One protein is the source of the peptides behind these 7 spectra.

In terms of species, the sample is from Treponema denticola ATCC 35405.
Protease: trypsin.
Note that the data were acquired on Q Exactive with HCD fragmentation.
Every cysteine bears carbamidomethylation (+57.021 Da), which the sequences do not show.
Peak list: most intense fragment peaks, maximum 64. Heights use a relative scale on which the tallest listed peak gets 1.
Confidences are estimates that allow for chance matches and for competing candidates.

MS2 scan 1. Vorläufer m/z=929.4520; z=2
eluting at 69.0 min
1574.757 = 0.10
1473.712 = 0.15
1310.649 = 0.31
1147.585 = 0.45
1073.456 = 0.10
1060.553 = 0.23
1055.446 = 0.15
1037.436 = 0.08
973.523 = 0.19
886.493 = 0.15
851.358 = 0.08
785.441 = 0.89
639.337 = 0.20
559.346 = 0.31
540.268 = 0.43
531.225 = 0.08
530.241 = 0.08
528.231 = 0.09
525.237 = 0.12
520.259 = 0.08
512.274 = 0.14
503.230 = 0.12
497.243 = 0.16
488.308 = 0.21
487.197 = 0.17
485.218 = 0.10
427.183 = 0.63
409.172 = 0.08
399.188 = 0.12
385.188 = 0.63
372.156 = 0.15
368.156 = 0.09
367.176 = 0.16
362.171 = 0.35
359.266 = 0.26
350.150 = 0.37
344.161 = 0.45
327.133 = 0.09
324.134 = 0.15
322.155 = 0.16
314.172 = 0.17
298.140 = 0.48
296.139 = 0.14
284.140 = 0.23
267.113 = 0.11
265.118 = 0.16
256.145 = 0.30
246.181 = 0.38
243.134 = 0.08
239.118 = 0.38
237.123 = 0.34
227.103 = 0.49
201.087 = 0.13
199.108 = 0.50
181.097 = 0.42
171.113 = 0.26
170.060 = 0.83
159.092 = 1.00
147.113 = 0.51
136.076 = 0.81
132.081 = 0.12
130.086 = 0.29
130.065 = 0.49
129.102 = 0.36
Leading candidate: WPTYYSSSTPEAELVK
Estimated probability: 99%
Runners-up: none close
What each peak is: 159.092 [imm W] | 785.441 [y7] | 136.076 [imm Y] | 427.183 [internal-PEAE] | 385.188 [b3] | 147.113 [y1] | 199.108 [internal-PT] | 227.103 [internal-PE] | 298.140 [internal-PEA] | 344.161 [internal-PTY-H2O] | 1147.585 [y11] | 540.268 [internal-PEAEL] | 181.097 [internal-PT-H2O] | 246.181 [y2] | 129.102 [y1-H2O] | 362.171 [internal-PTY] | 237.123 [internal-TY-CO] | 559.346 [y5] | 1310.649 [y12] | 256.145 [a2] | 130.086 [y1-NH3] | 359.266 [y3] | 171.113 [internal-PT-CO] | 1060.553 [y10] | 284.140 [b2] | 488.308 [y4] | 639.337 [internal-PEAELV] | 973.523 [y9] | 314.172 [internal-AEL] | 265.118 [internal-TY] | 367.176 [b3-H2O] | 886.493 [y8] | 1473.712 [y13] | 1055.446 [b9-H2O] | 201.087 [internal-EA] | 399.188 [internal-TPEA] | 525.237 [internal-PTYY] | 1574.757 [y14] | 1073.456 [b9] | 327.133 [internal-YY] | 530.241 [b4-H2O] | 243.134 [internal-EL]

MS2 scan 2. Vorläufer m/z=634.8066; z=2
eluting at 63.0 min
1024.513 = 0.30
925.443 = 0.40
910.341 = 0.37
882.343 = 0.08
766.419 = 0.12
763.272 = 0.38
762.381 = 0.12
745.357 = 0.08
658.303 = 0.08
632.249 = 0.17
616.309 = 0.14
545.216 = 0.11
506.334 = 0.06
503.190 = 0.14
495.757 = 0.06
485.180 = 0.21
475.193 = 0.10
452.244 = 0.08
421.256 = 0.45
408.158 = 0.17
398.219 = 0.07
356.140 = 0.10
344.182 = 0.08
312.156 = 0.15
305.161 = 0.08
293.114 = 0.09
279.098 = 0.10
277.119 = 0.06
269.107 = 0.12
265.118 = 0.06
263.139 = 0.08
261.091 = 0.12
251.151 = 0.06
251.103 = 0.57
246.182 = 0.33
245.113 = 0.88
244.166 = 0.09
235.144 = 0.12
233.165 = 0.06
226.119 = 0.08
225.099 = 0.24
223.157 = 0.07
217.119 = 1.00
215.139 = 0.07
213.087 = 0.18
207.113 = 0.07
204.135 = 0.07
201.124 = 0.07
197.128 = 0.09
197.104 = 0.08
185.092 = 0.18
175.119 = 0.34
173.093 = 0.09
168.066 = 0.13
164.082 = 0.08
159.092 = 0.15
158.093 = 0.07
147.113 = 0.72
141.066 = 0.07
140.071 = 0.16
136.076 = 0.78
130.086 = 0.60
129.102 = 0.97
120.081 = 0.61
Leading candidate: DYSHMEFIVK
Estimated probability: 99%
Runners-up: none close
What each peak is: 129.102 [y1-H2O] | 136.076 [imm Y] | 147.113 [y1] | 120.081 [imm F] | 130.086 [y1-NH3] | 251.103 [a2] | 763.272 [b6] | 910.341 [b7] | 246.182 [y2] | 485.180 [b4-H2O] | 408.158 [internal-MEF] | 503.190 [b4] | 766.419 [y6] | 261.091 [b2-H2O] | 545.216 [internal-HMEF] | 279.098 [b2] | 356.140 [internal-SHM] | 475.193 [a4] | 882.343 [a7] | 452.244 [y7++] | 495.757 [y8++] | 506.334 [y4]

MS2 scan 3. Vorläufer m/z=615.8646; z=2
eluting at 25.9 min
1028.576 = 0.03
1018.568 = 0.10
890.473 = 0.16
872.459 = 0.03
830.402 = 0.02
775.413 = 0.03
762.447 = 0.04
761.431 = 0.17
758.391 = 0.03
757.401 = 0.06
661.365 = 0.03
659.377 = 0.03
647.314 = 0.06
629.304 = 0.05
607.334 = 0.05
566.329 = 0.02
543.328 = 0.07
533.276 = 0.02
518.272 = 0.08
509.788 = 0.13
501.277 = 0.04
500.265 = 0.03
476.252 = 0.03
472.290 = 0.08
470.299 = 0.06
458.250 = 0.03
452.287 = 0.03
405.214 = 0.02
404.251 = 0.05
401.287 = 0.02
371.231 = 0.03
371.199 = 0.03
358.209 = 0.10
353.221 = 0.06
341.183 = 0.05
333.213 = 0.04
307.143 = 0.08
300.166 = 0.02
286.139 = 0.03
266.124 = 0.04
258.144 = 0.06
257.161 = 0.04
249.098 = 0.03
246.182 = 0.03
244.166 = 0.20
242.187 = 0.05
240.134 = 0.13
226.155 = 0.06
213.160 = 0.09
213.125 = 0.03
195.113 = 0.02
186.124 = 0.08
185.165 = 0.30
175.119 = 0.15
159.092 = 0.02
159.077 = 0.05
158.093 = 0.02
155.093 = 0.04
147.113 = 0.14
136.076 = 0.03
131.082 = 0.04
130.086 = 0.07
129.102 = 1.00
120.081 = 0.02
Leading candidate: VIKEFAGKNPK
Estimated probability: 99%
Runners-up: none close
What each peak is: 129.102 [y1-H2O] | 185.165 [a2] | 244.166 [y2] | 761.431 [y7] | 890.473 [y8] | 147.113 [y1] | 509.788 [y9++] | 1018.568 [y9] | 358.209 [y3] | 213.160 [b2] | 543.328 [y5] | 130.086 [y1-NH3] | 226.155 [y2-H2O] | 353.221 [internal-IKE-H2O] | 470.299 [b4] | 341.183 [y3-NH3] | 501.277 [y9-NH3++] | 257.161 [internal-AGK] | 452.287 [b4-H2O] | 872.459 [y8-H2O] | 371.231 [internal-IKE] | 476.252 [internal-KEFA] | 566.329 [y10++] | 120.081 [imm F] | 405.214 [internal-KEF] | 300.166 [internal-GKN]

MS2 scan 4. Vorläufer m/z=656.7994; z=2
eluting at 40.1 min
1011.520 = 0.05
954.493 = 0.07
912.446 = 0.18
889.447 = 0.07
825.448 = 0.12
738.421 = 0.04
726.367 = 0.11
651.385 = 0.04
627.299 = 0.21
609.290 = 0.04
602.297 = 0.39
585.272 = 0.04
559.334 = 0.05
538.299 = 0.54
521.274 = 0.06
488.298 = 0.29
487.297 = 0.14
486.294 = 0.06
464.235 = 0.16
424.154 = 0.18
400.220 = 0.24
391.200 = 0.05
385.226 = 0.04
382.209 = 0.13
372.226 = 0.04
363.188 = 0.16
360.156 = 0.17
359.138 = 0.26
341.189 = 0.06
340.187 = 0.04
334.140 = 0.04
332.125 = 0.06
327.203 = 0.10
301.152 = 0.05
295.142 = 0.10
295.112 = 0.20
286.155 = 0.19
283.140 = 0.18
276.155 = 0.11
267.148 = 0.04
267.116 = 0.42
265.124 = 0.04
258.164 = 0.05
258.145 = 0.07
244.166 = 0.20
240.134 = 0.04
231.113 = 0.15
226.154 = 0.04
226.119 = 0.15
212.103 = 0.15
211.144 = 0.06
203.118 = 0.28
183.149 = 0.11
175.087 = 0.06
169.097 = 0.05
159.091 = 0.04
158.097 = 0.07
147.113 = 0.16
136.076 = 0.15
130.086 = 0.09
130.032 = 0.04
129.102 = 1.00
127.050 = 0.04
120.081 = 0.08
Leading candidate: M[+15.9949]FESSIPNM[+15.9949]PK
Estimated probability: 99%
Runners-up: none close
What each peak is: 129.102 [y1-H2O] | 538.299 [y5-CH4SO] | 267.116 [a2] | 602.297 [y5] | 359.138 [internal-PNM[+15.9949]] | 295.112 [b2] | 244.166 [y2] | 424.154 [b3] | 360.156 [b3-CH4SO] | 147.113 [y1] | 231.113 [b2-CH4SO] | 825.448 [y8-CH4SO] | 327.203 [y3-CH4SO] | 130.086 [y1-NH3] | 120.081 [imm F] | 954.493 [y9-CH4SO] | 889.447 [y8] | 391.200 [y3] | 651.385 [y6-CH4SO] | 226.154 [y2-H2O] | 585.272 [y5-NH3]
Apparently also in the isolation window: GDKVWVYTSEK, charge 2, m/z 656.33; its peaks: 276.155 [y2] | 301.152 [b3] | 363.188 [y3] | 400.220 [b4] | 464.235 [y4] | 627.299 [y5] | 726.367 [y6] | 912.446 [y7] | 1011.520 [y8]

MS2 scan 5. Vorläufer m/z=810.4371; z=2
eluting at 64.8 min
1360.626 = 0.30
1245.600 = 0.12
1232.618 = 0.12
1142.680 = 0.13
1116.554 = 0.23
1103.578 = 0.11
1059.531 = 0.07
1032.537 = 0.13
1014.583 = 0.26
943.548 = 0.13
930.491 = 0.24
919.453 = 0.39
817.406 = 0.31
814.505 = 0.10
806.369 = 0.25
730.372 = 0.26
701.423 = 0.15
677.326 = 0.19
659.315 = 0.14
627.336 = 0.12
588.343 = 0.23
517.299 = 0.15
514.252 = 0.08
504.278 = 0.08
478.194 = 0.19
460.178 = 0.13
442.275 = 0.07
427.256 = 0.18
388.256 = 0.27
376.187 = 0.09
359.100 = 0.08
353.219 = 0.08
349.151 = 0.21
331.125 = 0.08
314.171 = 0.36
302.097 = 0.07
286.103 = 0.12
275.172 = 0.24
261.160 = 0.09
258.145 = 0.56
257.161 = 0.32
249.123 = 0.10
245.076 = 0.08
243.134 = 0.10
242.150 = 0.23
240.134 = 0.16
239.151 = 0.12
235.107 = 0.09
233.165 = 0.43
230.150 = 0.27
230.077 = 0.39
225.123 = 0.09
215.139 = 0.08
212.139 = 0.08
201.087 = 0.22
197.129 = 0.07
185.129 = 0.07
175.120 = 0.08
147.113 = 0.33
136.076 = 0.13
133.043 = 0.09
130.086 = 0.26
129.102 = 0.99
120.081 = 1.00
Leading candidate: GGDFTKAEIIAELQK
Estimated probability: 99%
Runners-up: none close
What each peak is: 120.081 [imm F] | 129.102 [y1-H2O] | 258.145 [y2-NH3] | 230.077 [b3] | 919.453 [b9] | 314.171 [internal-AEI] | 147.113 [y1] | 257.161 [y2-H2O] | 388.256 [y3] | 230.150 [internal-TK] | 1014.583 [y9] | 130.086 [y1-NH3] | 806.369 [b8] | 275.172 [y2] | 242.150 [internal-LQ] | 201.087 [internal-AE] | 677.326 [b7] | 478.194 [b5] | 427.256 [internal-AEII] | 701.423 [y6] | 517.299 [y4] | 659.315 [b7-H2O] | 1032.537 [b10] | 943.548 [y8] | 1142.680 [y10] | 460.178 [b5-H2O] | 1232.618 [b12] | 1103.578 [b11] | 249.123 [internal-FT] | 814.505 [y7] | 243.134 [internal-EI] | 225.123 [internal-EI-H2O] | 215.139 [internal-EI-CO] | 212.139 [internal-TK-H2O] | 185.129 [internal-IA]
Apparently also in the isolation window: FIDEGELSPEEISR, charge 2, m/z 810.89; its peaks: 175.120 [y1] | 261.160 [b2] | 376.187 [b3] | 504.278 [y4] | 730.372 [y6] | 817.406 [y7] | 930.491 [y8] | 1059.531 [y9] | 1116.554 [y10] | 1245.600 [y11] | 1360.626 [y12]

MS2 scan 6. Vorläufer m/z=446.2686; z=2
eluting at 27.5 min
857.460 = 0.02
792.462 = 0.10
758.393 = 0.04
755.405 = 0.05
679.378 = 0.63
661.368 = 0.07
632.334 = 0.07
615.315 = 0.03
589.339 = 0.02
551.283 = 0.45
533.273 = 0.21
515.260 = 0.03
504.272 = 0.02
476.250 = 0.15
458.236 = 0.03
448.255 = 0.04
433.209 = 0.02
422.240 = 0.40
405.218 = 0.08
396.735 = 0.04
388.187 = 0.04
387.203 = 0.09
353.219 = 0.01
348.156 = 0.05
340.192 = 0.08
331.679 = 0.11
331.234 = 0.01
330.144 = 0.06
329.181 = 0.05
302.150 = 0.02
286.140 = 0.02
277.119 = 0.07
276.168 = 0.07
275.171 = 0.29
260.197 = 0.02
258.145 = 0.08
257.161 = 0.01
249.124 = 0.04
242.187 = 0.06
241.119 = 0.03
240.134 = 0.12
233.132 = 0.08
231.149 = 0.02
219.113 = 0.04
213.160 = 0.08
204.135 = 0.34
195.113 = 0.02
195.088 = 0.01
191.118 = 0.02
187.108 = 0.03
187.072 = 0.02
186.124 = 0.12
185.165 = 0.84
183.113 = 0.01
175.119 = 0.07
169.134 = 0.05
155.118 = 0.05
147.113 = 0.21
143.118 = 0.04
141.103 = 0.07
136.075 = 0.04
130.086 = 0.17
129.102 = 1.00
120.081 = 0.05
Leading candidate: VIKEFAGK
Estimated probability: 99%
Runners-up: none close
What each peak is: 129.102 [y1-H2O] | 185.165 [a2] | 679.378 [y6] | 551.283 [y5] | 422.240 [y4] | 204.135 [y2] | 275.171 [y3] | 147.113 [y1] | 533.273 [y5-H2O] | 130.086 [y1-NH3] | 476.250 [internal-KEFA] | 186.124 [y2-H2O] | 331.679 [y6-NH3++] | 792.462 [y7] | 258.145 [y3-NH3] | 405.218 [y4-NH3] | 340.192 [y6++] | 213.160 [b2] | 277.119 [internal-EF] | 661.368 [y6-H2O] | 330.144 [internal-EFA-H2O] | 242.187 [internal-IK] | 348.156 [internal-EFA] | 120.081 [imm F] | 249.124 [internal-EF-CO] | 219.113 [internal-FA] | 396.735 [y7++] | 187.108 [y2-NH3] | 191.118 [internal-FA-CO] | 257.161 [y3-H2O]

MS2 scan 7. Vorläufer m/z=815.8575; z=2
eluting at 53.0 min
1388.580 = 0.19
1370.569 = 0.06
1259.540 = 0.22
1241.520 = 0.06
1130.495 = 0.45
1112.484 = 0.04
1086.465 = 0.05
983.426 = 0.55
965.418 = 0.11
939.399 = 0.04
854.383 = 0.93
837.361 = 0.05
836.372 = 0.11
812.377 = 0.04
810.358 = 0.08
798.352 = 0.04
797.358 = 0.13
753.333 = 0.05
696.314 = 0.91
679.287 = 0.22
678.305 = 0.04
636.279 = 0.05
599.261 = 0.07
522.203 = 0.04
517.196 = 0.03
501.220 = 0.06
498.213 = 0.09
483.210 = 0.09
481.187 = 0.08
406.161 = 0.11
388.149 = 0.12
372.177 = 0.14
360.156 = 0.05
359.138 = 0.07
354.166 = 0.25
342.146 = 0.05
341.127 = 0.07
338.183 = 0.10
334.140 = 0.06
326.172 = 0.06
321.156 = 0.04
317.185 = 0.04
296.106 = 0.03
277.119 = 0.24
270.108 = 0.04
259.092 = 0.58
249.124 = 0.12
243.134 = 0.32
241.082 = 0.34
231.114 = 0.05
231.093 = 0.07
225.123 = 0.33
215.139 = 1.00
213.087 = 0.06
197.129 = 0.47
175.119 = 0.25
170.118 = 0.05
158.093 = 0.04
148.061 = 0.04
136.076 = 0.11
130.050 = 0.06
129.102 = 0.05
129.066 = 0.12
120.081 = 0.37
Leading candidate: EIEEFEGTPTCYR
Estimated probability: 99%
Runners-up: none close
What each peak is: 215.139 [a2] | 854.383 [y7] | 696.314 [y5] | 259.092 [internal-EE] | 983.426 [y8] | 1130.495 [y9] | 120.081 [imm F] | 241.082 [internal-EE-H2O] | 225.123 [b2-H2O] | 243.134 [b2] | 354.166 [b3-H2O] | 175.119 [y1] | 277.119 [internal-EF] | 1259.540 [y10] | 679.287 [y5-NH3] | 1388.580 [y11] | 372.177 [b3] | 797.358 [y6] | 388.149 [internal-EEF-H2O] | 249.124 [internal-EF-CO] | 836.372 [y7-H2O] | 965.418 [y8-H2O] | 136.076 [imm Y] | 406.161 [internal-EEF] | 338.183 [y2] | 498.213 [y3] | 483.210 [b4-H2O] | 481.187 [y3-NH3] | 359.138 [internal-PTC] | 341.127 [internal-PTC-H2O] | 599.261 [y4] | 1241.520 [y10-H2O] | 334.140 [internal-FEG] | 1370.569 [y11-H2O] | 501.220 [b4] | 837.361 [y7-NH3] | 1112.484 [y9-H2O] | 321.156 [y2-NH3] | 158.093 [y1-NH3] | 678.305 [y5-H2O] | 522.203 [internal-PTCY]

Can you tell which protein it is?
Outer membrane hemin-binding protein A (TDE_2056, Q73L10).

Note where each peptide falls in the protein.
WPTYYSSSTPEAELVK (188-203), MFESSIPNMPK (204-214), VIKEFAGK (251-258), VIKEFAGKNPK (251-261), GGDFTKAEIIAELQK (262-276), DYSHMEFIVK (283-292), EIEEFEGTPTCYR (363-375).

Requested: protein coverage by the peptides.
Covered: 76 of 403 residues = 19%.